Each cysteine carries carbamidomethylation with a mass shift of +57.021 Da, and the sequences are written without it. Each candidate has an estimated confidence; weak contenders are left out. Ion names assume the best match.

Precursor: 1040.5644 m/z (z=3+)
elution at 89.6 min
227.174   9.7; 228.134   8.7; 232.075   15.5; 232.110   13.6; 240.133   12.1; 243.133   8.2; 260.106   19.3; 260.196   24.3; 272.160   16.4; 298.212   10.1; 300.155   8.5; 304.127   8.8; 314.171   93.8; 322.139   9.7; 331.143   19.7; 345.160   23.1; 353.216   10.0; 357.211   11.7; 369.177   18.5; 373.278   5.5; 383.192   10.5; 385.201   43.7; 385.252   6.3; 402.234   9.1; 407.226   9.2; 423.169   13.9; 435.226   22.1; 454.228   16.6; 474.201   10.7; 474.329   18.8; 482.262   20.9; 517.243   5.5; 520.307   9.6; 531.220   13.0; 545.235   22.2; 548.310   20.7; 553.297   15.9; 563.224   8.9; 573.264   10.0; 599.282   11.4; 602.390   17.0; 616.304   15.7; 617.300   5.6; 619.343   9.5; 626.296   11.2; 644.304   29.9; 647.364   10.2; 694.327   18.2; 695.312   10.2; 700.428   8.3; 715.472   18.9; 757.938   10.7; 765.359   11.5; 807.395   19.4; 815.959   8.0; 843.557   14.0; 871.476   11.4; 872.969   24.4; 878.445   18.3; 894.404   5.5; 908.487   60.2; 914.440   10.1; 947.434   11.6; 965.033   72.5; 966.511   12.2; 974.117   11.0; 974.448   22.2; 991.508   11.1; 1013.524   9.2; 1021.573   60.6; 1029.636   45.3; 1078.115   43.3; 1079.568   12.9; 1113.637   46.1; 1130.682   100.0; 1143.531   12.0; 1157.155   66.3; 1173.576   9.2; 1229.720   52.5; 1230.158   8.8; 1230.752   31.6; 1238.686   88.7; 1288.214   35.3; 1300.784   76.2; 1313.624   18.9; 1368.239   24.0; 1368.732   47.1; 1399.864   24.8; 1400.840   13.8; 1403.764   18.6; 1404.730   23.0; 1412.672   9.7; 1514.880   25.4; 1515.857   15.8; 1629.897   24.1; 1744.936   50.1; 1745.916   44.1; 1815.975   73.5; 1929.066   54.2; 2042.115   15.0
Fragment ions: 260.196 = y2 +LK, 373.278 = y3 +I, 474.329 = y4 +T, 602.390 = y5 +Q, 715.472 = y6 +I, 843.557 = y7 +K, 1029.636 = y9 +GE, 1130.682 = y10 +T, 1300.784 = y12 +AV, 1399.864 = y13 +V, 700.428 = y13++, 1514.880 = y14 +D, 757.938 = y14++, 1629.897 = y15 +D, 1744.936 = y16 +D, 872.969 = y16++, 1815.975 = y17 +A, 908.487 = y17++, 1929.066 = y18 +L, 965.033 = y18++, 2042.115 = y19 +I, 1021.573 = y19++, 1078.115 = y20++ +L, 1113.637 = y21++ +A, 1157.155 = y22++ +S, 1238.686 = y23++ +Y, 1288.214 = y24++ +V, 1368.239 = y25++ +C, 1403.764 = y26++ +A, 314.171 = b3 +AEL, 385.201 = b4 +A, 545.235 = b5 +C, 644.304 = b6 +V, 894.404 = b8 +YS, 1230.158 = y23-NH3++, 626.296 = b6-H2O, 947.434 = b9-H2O, 1173.576 = b11-H2O, 357.211 = a4, 517.243 = a5, 227.174 = internal LI, 232.075 = internal AC, 232.110 = internal CV-CO, 243.133 = internal EL, 260.106 = internal CV, 272.160 = internal SAL, 298.212 = internal ALI, 300.155 = internal LAD, 304.127 = internal YSA-H2O, 322.139 = internal YSA, 331.143 = internal ACV, 345.160 = internal LAC, 423.169 = internal CVY, 435.226 = internal YSAL, 474.201 = internal ELAC, 1368.732 = y25++ isotope
Putative peptide: AELACVYSALILADDDVAVTGEKIQTILK
ID confidence: fairly high, 90%
Other contenders: none
Modified residues: only the fixed ones | Error: +7.8 ppm | Explained intensity: 72% | Bond coverage: 23 of 28 | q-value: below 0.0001 | Residues the ladder does not order: A1-L3, A18-V19, G21-E22, L28-K29

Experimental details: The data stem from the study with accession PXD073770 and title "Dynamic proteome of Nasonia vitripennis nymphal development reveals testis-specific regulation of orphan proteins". The sample was prepared from Nasonia vitripennis. enzyme=trypsin. Instrument: Q Exactive HF.